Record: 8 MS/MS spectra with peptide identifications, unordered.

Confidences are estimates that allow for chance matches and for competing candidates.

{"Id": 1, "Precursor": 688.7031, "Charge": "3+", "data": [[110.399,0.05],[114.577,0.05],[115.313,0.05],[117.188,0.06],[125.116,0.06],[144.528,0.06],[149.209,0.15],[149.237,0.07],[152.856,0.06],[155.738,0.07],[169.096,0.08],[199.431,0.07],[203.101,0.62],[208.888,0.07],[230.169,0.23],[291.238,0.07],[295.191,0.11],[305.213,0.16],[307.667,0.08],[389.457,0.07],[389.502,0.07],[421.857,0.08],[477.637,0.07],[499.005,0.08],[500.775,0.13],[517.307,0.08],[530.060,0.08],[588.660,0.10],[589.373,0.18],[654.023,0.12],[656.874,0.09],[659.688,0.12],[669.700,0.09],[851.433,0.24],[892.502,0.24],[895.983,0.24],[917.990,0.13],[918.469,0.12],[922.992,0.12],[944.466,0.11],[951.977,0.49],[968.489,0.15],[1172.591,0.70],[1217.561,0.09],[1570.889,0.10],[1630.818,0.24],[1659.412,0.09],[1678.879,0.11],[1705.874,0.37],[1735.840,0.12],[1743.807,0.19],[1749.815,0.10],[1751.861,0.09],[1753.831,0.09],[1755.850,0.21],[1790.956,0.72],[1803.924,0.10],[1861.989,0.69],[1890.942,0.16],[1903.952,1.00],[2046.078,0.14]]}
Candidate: (+304.21)-QRPGQEGDK(+304.21)GEAPS
Chance of being right: 0.90
Intensity explained: 37%
Residues whose order the peaks leave open: Q1-R2, P3-E6, G7-D8, K9-E11, P13-S14
Annotated peaks: 203.10 = y2, 892.50 = y6, 589.37 = b2, 295.19 = b2²⁺, 500.78 = b6²⁺, 1172.59 = b8, 1790.96 = b11, 895.98 = b11²⁺, 1861.99 = b12, 922.99 = b12-NH3²⁺, 305.21 = cleaved tag

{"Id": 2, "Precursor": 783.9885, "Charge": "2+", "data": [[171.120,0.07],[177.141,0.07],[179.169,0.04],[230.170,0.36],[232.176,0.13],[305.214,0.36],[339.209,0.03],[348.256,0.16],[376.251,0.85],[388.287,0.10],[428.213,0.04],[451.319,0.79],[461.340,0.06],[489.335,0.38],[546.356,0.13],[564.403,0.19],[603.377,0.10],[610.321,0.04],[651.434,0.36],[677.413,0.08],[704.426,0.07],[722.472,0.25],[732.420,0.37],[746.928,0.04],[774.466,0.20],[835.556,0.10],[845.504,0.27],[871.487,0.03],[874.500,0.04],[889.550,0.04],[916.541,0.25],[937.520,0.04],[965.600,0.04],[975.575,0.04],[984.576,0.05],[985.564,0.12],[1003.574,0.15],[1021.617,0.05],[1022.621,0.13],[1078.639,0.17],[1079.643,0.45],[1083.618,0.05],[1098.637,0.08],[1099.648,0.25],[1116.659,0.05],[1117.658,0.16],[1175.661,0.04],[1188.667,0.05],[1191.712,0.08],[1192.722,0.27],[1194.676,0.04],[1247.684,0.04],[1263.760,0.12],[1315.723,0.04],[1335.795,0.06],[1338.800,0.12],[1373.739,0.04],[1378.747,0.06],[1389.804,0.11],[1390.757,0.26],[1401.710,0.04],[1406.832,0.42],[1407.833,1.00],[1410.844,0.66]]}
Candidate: (+304.21)-AIGGELASIK(+304.21)
Chance of being right: 0.99
Intensity explained: 48%
Residues whose order the peaks leave open: none
Annotated peaks: 451.32 = y1, 564.40 = y2, 651.43 = y3, 722.47 = y4, 835.56 = y5, 1021.62 = y7, 1078.64 = y8, 376.25 = b1, 489.34 = b2, 546.36 = b3, 603.38 = b4, 732.42 = b5, 845.50 = b6, 916.54 = b7, 1003.57 = b8, 1116.66 = b9, 985.56 = b8-H2O, 1098.64 = b9-H2O, 348.26 = a1, 461.34 = a2, 704.43 = a5, 975.58 = a8, 305.21 = cleaved tag

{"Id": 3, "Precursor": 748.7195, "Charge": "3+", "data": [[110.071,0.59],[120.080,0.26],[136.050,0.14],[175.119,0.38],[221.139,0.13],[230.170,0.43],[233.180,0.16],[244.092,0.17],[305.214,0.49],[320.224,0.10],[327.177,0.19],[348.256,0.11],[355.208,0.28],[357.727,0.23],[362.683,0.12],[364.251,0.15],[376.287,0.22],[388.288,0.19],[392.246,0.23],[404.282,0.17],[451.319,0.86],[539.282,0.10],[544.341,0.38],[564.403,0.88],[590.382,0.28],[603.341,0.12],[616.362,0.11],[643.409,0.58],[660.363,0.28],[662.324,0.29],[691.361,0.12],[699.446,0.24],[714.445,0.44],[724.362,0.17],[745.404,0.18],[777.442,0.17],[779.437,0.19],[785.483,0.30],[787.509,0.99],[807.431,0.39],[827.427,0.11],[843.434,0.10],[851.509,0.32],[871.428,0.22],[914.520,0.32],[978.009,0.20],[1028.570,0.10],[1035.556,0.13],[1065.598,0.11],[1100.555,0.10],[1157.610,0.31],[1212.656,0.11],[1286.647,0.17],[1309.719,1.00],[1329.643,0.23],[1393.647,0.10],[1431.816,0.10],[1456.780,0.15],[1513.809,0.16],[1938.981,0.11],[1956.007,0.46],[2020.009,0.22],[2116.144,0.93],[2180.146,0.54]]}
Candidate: (+304.21)-SM(+15.99)QGFPFYDK(+304.21)PM(+15.99)R
Chance of being right: 0.90
Intensity explained: 34%
Residues whose order the peaks leave open: Q3-G4, P6-D9, K10-M12
Annotated peaks: 175.12 = y1, 851.51 = y4, 392.25 = b1, 539.28 = b2, 724.36 = b4, 871.43 = b5, 1393.65 = b9, 355.21 = y3-CH4SO, 787.51 = y4-CH4SO, 1065.60 = y6-CH4SO, 1309.72 = y8-CH4SO, 1513.81 = y10-CH4SO, 603.34 = b3-CH4SO, 660.36 = b4-CH4SO, 807.43 = b5-CH4SO, 1329.64 = b9-CH4SO, 364.25 = a1, 843.43 = a5, 120.08 = imm F, 305.21 = cleaved tag

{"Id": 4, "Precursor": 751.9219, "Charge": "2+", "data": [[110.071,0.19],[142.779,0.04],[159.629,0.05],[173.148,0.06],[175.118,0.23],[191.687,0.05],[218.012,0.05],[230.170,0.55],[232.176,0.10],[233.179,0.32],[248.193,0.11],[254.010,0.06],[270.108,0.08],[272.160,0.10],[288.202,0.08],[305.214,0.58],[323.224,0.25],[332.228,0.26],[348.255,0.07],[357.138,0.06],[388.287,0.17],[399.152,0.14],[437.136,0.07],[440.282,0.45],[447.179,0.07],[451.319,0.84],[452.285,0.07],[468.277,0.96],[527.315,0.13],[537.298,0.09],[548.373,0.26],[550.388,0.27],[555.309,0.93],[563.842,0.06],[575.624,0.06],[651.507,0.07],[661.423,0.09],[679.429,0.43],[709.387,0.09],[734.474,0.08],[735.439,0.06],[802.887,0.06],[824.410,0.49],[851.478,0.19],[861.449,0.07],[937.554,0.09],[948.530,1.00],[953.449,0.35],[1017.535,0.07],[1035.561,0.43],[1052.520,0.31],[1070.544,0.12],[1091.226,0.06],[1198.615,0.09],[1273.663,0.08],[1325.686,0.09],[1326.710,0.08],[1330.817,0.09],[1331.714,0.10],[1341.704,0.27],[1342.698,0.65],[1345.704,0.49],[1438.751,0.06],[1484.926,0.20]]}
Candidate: (+304.21)-YSPGDEVK(+304.21)
Chance of being right: 0.99
Intensity explained: 56%
Residues whose order the peaks leave open: none
Annotated peaks: 451.32 = y1, 550.39 = y2, 679.43 = y3, 851.48 = y5, 948.53 = y6, 1035.56 = y7, 468.28 = b1, 555.31 = b2, 709.39 = b4, 824.41 = b5, 953.45 = b6, 1052.52 = b7, 661.42 = y3-H2O, 537.30 = b2-H2O, 440.28 = a1, 527.32 = a2, 270.11 = PGD internal, 357.14 = SPGD internal, 399.15 = PGDE internal, 305.21 = cleaved tag

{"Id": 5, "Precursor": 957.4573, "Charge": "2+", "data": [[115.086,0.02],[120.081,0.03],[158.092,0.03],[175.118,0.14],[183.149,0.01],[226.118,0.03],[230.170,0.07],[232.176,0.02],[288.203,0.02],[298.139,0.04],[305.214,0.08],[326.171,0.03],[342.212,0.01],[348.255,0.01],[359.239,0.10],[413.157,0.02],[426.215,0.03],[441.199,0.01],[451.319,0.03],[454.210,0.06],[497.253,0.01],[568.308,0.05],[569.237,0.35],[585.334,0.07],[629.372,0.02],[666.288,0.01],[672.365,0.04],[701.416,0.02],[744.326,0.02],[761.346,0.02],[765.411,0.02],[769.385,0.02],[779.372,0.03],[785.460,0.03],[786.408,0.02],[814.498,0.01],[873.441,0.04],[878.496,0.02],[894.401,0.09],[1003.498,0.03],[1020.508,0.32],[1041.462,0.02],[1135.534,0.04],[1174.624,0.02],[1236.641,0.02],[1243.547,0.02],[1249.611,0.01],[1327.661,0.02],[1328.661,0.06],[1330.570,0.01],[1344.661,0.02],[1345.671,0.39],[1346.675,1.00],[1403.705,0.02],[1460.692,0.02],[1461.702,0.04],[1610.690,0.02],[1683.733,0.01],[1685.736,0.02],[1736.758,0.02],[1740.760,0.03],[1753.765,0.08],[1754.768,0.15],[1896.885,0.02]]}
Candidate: [+304.2071]-C[+45.9877]DPIDFSNSPEALR
Chance of being right: 0.90
Annotated peaks: 175.12 = y1, 288.20 = y2, 359.24 = y3, 585.33 = y5, 672.37 = y6, 786.41 = y7, 873.44 = y8, 1020.51 = y9, 1135.53 = y10, 1345.67 = y12, 1460.69 = y13, 454.21 = b1, 569.24 = b2, 666.29 = b3, 779.37 = b4, 894.40 = b5, 1041.46 = b6, 158.09 = y1-NH3, 342.21 = y3-NH3, 568.31 = y5-NH3, 769.39 = y7-NH3, 1327.66 = y12-H2O, 426.22 = a1, 298.14 = PEA internal, 326.17 = DPI internal, 441.20 = DPID internal, 120.08 = imm F, 305.21 = cleaved tag

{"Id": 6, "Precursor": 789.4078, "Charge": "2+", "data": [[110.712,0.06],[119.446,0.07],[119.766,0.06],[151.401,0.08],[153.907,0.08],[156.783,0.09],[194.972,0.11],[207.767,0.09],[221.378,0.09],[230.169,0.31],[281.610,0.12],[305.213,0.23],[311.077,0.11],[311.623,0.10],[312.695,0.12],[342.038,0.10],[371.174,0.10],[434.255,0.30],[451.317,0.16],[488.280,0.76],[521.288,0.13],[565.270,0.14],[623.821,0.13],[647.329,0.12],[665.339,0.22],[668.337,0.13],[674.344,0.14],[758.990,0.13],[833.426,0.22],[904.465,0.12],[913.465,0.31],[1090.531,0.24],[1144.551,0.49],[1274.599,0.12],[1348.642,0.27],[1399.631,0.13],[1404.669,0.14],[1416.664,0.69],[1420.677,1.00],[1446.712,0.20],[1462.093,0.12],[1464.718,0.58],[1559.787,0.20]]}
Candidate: (+304.21)-ESGSPAAADRAEL
Chance of being right: 0.99
Intensity explained: 40%
Residues whose order the peaks leave open: G3-S4, P5-A6, A8-D9, A11-E12
Annotated peaks: 488.28 = y4, 674.34 = y6, 913.47 = y9, 1144.55 = y12, 434.26 = b1, 521.29 = b2, 665.34 = b4, 833.43 = b6, 904.47 = b7, 1090.53 = b9, 623.82 = b10²⁺, 1446.71 = b12, 647.33 = b4-H2O, 305.21 = cleaved tag

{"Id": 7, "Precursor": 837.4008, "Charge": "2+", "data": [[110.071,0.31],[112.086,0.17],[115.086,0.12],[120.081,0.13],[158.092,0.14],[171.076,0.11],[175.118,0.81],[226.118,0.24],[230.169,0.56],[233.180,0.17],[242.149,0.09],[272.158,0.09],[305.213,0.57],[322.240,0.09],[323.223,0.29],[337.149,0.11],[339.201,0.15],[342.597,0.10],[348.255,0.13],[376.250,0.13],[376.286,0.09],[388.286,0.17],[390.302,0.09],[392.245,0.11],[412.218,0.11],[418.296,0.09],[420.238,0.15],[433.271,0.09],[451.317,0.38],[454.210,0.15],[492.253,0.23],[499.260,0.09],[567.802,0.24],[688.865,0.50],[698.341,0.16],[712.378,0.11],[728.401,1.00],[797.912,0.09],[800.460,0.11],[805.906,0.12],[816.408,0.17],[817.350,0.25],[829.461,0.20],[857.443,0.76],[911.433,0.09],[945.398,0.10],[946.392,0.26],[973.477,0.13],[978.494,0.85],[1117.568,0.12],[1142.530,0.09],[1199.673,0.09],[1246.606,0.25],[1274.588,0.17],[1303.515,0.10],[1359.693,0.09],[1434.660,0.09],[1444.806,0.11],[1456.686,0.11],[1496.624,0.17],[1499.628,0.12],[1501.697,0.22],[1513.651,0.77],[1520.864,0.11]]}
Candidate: [+304.2071]-C[+45.9877]FTDEPQLQSR
Chance of being right: 0.90
Annotated peaks: 175.12 = y1, 728.40 = y6, 857.44 = y7, 454.21 = b1, 817.35 = b4, 946.39 = b5, 158.09 = y1-NH3, 339.20 = PQL internal, 112.09 = imm R-NH3, 120.08 = imm F, 305.21 = cleaved tag

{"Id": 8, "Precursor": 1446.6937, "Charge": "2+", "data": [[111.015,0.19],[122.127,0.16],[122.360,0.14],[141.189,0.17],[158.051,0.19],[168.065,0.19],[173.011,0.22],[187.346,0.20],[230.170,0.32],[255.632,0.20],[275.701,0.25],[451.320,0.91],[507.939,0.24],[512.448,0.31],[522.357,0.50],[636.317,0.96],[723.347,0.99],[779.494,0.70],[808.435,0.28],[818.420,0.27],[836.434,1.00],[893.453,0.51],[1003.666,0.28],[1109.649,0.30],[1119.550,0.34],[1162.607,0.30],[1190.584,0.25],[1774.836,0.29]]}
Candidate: [+304.2071]-SEDSIGPEAGC[+45.9877]EEEGSSVSGLAK[+304.2071]
Chance of being right: 0.90
Annotated peaks: 451.32 = y1, 522.36 = y2, 779.49 = y5, 1109.65 = y9, 636.32 = b3, 723.35 = b4, 836.43 = b5, 893.45 = b6, 1119.55 = b8, 1190.58 = b9, 818.42 = b5-H2O, 808.44 = a5

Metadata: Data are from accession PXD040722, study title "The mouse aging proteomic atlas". Species: Mus musculus. Digestion protease: trypsin. Instrument of acquisition: Orbitrap Fusion Lumos.